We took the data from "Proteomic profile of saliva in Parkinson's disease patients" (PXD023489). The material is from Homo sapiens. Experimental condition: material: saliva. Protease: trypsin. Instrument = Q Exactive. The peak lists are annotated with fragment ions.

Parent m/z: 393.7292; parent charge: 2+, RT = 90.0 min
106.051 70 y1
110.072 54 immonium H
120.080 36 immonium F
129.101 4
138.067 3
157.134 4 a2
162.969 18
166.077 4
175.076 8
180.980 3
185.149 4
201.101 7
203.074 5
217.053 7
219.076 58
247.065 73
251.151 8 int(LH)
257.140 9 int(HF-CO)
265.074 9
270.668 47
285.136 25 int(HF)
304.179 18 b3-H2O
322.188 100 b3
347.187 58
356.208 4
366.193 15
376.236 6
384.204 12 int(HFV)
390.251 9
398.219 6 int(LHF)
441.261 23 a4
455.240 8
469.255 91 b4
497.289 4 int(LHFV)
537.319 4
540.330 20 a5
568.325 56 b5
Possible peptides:
- ALHFVIS (prob. 0.85)
PTMs: none
Elemental formula: C38H59N9O9
Explained intensity: 60%
Cleavages seen: 4 of 6
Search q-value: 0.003
Cleavage: one end was not made by the enzyme
Stretches of unproven order: A1-H3